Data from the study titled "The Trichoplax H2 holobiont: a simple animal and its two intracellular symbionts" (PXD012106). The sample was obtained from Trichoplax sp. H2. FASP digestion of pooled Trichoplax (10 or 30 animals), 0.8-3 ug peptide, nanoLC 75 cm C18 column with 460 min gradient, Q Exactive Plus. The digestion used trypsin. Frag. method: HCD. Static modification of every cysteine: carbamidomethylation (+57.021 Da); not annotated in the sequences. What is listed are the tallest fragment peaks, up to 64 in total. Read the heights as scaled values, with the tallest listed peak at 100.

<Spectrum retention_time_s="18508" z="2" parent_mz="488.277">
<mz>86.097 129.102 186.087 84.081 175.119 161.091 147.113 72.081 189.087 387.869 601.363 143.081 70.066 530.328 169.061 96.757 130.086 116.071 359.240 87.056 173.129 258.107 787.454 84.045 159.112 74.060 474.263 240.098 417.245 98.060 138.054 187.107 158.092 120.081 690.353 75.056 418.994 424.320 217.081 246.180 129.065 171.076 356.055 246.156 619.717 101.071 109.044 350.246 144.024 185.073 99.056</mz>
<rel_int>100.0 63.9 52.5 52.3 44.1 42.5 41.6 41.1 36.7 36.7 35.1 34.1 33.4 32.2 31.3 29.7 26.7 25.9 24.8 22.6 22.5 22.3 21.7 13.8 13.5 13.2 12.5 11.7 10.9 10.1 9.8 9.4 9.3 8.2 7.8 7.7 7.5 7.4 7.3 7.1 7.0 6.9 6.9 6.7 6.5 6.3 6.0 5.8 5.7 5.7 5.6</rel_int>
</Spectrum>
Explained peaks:
y1: 175.119
y3: 417.245
y4: 530.328
y5: 601.363
b2: 189.087
y1-17: 158.092
b2-18: 171.076
b3-18: 258.107
a2: 161.091
imm. V: 72.081
imm. T: 74.060
imm. E-18: 84.045
imm. L/I: 86.097
Candidate peptides: {"STSVALLER": "secure, 99%"}
Molecular formula: C41H74N12O15; Theoretical neutral mass: 974.5397 Da; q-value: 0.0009